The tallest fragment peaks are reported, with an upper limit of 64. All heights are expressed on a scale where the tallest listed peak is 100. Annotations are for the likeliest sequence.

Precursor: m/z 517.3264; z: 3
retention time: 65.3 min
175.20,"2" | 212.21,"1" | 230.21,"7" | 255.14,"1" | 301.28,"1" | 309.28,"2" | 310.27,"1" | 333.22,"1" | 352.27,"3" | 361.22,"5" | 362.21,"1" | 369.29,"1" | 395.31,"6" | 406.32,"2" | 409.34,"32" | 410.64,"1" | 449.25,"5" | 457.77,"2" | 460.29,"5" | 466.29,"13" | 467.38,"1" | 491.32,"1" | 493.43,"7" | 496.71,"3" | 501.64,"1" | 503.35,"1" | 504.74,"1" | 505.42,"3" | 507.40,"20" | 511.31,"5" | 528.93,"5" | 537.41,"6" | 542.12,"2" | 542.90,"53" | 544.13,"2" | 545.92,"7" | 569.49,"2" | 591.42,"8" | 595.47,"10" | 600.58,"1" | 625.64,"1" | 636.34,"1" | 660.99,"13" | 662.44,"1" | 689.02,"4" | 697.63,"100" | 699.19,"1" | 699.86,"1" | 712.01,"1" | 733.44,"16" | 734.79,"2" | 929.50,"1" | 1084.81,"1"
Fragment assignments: [(542.90, "b6 2+"), (409.34, "b3 2+"), (507.40, "b5 2+"), (733.44, "y7"), (466.29, "y4"), (595.47, "y9 2+"), (591.42, "b7 2+"), (545.92, "y8 2+"), (537.41, "y5"), (361.22, "b1"), (511.31, "precursor-H2O 3+"), (460.29, "b2"), (449.25, "y4-NH3"), (352.27, "y3-NH3"), (457.77, "b4 2+"), (175.20, "y1"), (467.38, "y4 iso1"), (362.21, "b1 iso1")]
Peptide: (+229.16)-MVK(+229.16)PVAPPPR, 99%
Mods: a TMT 6/10/11-plex tag on the N-terminus and a TMT 6/10/11-plex tag on K3 | Chemical formula: C66[13C]8H126N16[15N]2O15S | Theoretical neutral mass: 1548.9580 Da | Precursor error: -0.4 ppm | Bonds covered: 8 of 9 | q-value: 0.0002 | Protein match: COP9 signalosome complex subunit 8 (PAPYR_8876, A0ABQ8UD86) | Organism: Paratrimastix pyriformis | Residues the ladder does not order: none

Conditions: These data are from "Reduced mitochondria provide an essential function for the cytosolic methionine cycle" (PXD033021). Taxon: Paratrimastix pyriformis. The sample: material: cells; tmt channels: differential centrifugation subcellular fractions (LOPIT). The protein sample was treated with trypsin for digestion. Note that the data were acquired on Orbitrap Fusion with CID fragmentation. Fragment masses are of low resolution, good to about 0.5 m/z.